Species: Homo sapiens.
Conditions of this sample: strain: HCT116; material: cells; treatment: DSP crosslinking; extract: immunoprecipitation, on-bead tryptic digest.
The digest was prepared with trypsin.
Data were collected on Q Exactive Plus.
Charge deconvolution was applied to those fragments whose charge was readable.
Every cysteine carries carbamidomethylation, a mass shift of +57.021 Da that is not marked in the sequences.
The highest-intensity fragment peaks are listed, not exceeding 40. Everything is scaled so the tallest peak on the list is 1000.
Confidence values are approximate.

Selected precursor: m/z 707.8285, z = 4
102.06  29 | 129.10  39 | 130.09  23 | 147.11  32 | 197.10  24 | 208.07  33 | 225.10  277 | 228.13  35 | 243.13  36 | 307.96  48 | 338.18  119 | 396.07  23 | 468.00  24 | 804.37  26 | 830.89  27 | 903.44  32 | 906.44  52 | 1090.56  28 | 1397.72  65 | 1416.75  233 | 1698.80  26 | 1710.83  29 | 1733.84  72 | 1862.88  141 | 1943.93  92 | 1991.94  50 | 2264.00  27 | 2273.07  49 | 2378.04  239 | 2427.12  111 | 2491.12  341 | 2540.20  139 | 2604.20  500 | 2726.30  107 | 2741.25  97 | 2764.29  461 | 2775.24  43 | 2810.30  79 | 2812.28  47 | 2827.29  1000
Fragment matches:
102.06	immonium E
129.10	y1-18
130.09	y1-17
147.11	y1
197.10	a2
225.10	b2
338.18	b3
1943.93	y17
2264.00	y19
2378.04	y20
2427.12	y21-64
2491.12	y21
2540.20	y22-64
2604.20	y22
2741.25	y23
Best hit: SHLLNCCPHDVLSGTRM[Oxidation]DLGECLK
Probability correct: 0.90
Other contenders: -
PTMs: oxidation on M17
Chemical formula: C115H190N36O39S4
Matched intensity: 43%
Protein match: Putative RNA-binding protein Luc7-like 2 (LUC7L2, Q9Y383)
Position in protein: 38-61
Species: Homo sapiens
Precursor neutral mass: 2827.285 Da
Residues whose order the peaks leave open: P8-L23